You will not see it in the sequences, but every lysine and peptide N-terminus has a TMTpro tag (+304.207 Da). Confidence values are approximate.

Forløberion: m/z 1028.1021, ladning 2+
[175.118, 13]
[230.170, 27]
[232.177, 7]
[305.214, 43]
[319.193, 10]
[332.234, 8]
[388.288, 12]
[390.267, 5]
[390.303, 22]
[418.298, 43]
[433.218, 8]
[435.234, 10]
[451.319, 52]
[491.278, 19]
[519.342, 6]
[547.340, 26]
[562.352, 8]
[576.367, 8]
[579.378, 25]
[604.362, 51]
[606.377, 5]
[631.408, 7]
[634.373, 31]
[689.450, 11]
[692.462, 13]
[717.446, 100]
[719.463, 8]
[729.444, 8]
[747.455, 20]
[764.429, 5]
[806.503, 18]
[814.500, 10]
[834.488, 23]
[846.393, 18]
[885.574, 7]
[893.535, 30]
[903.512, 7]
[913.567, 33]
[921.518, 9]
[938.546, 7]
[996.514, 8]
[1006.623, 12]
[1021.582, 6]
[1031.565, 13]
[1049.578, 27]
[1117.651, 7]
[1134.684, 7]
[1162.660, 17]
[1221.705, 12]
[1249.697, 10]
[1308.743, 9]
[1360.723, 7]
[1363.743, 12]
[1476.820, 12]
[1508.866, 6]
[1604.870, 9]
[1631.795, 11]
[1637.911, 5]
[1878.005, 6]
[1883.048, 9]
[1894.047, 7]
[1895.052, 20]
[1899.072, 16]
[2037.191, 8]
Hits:
1) IESLSSQLSNLQK: high
Theoretical neutral mass: 2054.1869 Da | Bonds covered: 12 of 12 | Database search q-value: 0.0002 | Measured neutral mass: 2054.190 Da
Interpreted peaks: 305.214 = intact tag, 390.303 = a1, 418.298 = b1, 451.319 = y1, 519.342 = a2, 547.340 = b2, 562.352 = y2-NH3, 579.378 = y2, 606.377 = a3, 634.373 = b3, 692.462 = y3, 719.463 = a4, 729.444 = b4-H2O, 747.455 = b4, 806.503 = y4, 834.488 = b5, 893.535 = y5, 903.512 = b6-H2O, 921.518 = b6, 1006.623 = y6, 1021.582 = a7, 1031.565 = b7-H2O, 1049.578 = b7, 1117.651 = y7-NH3, 1134.684 = y7, 1162.660 = b8, 1221.705 = y8, 1249.697 = b9, 1308.743 = y9, 1363.743 = b10, 1476.820 = b11, 1508.866 = y11, 1604.870 = b12, 1637.911 = y12

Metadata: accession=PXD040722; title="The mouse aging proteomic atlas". The biological material was derived from Mus musculus. Sample details: strain: C57BL/6J; genotype: wild type; mixed in run: ages 6, 15, 24 and 30 months. Protease for the digest: trypsin. The instrument was Orbitrap Fusion Lumos.